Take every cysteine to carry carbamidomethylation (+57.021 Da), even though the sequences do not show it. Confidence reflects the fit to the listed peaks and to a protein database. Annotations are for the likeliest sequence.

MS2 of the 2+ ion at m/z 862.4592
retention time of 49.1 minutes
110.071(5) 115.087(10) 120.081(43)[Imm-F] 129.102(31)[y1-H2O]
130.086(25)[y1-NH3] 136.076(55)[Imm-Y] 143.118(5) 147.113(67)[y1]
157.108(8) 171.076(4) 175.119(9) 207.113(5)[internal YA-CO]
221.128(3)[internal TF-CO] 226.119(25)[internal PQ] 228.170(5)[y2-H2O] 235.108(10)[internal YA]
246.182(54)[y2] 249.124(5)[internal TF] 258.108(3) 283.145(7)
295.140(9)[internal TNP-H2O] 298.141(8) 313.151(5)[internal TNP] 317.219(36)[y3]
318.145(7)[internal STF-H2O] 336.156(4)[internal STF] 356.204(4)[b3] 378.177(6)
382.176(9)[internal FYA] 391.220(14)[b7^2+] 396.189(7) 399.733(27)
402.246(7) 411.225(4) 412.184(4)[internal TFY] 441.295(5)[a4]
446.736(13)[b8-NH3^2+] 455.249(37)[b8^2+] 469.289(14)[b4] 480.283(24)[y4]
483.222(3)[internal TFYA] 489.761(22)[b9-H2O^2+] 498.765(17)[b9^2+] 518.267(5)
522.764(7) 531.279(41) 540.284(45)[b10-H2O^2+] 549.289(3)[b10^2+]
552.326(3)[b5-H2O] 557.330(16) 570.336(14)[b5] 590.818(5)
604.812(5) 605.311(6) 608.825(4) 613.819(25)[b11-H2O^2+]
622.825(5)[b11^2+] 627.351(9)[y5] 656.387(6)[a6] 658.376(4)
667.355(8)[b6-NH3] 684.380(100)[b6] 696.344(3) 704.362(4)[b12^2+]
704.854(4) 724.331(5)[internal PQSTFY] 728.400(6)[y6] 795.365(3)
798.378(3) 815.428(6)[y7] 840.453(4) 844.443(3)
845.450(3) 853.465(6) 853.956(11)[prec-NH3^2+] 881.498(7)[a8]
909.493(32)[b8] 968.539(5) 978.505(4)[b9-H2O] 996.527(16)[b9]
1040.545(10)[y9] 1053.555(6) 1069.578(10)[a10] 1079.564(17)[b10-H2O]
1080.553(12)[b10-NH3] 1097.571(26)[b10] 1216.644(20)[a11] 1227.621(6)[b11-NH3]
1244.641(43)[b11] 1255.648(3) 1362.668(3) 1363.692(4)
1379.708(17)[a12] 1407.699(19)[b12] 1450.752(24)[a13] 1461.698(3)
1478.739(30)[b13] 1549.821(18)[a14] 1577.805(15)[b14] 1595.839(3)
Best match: RQAITNPQSTFYAVK (firm)
Molecular formula: C77H122N22O23; Calculated mass: 1722.9053 Da; Mass error: -0.9 ppm; Cleavages seen: 12 of 14; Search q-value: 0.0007

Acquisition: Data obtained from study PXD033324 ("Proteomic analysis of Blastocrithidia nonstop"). Cell pellets lysed in SDT buffer, FASP digestion with trypsin; nanoLC on C18 (100 min gradient) coupled to an Orbitrap Elite, data-dependent top 10 HCD MS/MS. The peptides come from proteins digested with trypsin. Instrument: LTQ Orbitrap Elite (fragmentation by HCD).